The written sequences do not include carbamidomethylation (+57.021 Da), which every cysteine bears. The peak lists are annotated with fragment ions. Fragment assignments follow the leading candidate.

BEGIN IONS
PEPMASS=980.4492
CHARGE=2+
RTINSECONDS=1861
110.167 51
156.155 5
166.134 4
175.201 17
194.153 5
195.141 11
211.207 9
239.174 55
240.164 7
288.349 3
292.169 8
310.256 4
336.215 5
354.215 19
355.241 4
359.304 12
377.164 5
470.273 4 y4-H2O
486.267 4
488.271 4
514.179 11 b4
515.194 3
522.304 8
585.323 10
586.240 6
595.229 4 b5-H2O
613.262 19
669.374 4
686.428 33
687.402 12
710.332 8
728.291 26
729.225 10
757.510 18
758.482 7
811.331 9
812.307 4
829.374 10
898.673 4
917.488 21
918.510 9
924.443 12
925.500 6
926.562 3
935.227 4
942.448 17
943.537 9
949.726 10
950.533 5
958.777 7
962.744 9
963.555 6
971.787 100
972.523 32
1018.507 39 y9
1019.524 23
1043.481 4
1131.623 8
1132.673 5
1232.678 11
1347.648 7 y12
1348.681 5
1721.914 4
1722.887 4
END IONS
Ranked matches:
- HTDCVDTITCAPTEAIR, 0.60
Observed mass: 1958.884 Da

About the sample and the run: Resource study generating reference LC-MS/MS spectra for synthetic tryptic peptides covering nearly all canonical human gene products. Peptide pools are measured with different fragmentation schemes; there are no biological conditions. Fragmentation by HCD. The peptides are synthetic standards.